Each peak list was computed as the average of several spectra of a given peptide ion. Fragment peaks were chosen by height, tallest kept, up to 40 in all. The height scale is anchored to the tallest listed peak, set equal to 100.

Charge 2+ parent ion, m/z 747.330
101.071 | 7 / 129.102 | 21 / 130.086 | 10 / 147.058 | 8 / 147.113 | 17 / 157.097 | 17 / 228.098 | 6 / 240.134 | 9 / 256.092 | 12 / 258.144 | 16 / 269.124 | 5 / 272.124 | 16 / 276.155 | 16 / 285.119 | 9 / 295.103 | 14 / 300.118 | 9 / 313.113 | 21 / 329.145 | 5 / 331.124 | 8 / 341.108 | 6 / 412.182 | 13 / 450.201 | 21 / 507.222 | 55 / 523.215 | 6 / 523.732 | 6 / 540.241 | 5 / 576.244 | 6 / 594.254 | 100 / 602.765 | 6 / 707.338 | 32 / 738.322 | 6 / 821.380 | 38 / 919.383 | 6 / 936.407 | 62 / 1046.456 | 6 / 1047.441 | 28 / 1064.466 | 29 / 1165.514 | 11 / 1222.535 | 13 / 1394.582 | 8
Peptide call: VGDGTQDNLSGC[Propionamide]EK [firm]
Molecular formula: C58H96N18O26S
Share of listed intensity explained: 85%
Source protein: Aspartate--ammonia ligase (asnA, P00963)
Taxon: Escherichia coli
Marked peaks:
147.113: y1+
276.155: y2+
450.201: y3+
507.222: y4+
594.254: y5+
707.338: y6+
821.380: y7+
936.407: y8+
1064.466: y9+
1165.514: y10+
1222.535: y11+
1394.582: y13+
157.097: b2+
272.124: b3+
329.145: b4+
130.086: y1-NH3+
258.144: y2-H2O+
576.244: y5-H2O+
919.383: y8-NH3+
1046.456: y9-H2O+
1047.441: y9-NH3+
523.732: y9-H2O++
602.765: y11-H2O++
412.182: b5-H2O+
540.241: b6-H2O+
129.102: a2+
738.322: parent-H2O++
331.124: int GDGT
101.071: immonium Q

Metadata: The biological material was derived from Escherichia coli. The fragments were produced by HCD.